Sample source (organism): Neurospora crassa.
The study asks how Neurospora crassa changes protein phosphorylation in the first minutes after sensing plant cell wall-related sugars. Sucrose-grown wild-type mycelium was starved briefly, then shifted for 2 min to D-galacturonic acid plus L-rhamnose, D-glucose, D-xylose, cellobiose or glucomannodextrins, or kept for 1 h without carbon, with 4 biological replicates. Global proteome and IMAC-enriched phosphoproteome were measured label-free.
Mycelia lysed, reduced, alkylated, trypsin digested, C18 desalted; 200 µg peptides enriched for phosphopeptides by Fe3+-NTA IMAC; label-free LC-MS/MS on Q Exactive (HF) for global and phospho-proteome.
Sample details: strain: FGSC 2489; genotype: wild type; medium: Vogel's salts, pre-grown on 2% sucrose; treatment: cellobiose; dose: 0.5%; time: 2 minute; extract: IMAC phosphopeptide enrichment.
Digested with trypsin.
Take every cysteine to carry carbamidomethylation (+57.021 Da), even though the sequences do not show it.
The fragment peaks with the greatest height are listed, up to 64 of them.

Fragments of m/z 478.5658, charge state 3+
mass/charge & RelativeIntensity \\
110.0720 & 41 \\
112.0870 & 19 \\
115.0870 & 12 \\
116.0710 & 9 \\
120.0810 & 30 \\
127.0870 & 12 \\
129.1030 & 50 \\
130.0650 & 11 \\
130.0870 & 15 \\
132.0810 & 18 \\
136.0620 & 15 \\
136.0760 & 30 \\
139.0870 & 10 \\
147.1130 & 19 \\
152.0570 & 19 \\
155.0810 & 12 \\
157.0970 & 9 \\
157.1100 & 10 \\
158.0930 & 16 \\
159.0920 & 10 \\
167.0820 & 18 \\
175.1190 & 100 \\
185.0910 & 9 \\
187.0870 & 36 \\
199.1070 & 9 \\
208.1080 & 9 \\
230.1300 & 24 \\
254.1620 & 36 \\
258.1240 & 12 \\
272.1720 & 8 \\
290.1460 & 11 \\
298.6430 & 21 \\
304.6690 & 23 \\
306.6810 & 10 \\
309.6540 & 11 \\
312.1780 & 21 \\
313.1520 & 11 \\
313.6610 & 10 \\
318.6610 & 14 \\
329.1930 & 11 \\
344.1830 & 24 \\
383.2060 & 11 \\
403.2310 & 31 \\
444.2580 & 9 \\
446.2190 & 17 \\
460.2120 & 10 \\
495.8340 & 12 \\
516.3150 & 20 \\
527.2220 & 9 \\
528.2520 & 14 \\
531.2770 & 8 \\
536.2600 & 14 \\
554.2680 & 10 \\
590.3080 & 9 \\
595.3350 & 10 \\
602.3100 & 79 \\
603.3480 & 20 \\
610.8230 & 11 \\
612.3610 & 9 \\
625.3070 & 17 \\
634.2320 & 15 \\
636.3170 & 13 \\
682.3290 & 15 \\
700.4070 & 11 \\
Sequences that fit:
1) TPPTMPVKT[Phospho]EPR (speculative)
2) TPPT[Phospho]MPVKTEPR (speculative)
3) T[Phospho]PPTMPVKTEPR (speculative)
Assigned peaks, taking the likeliest candidate: imm R-NH3 at 112.0870, y1-H2O at 157.1100, y1-NH3 at 158.0930, y1 at 175.1190, b2 at 199.1070, y2-H2O at 254.1620, y2 at 272.1720, y5-H3PO4²⁺ at 306.6810, y3-H2O at 383.2060, b5 at 528.2520, b6 at 625.3070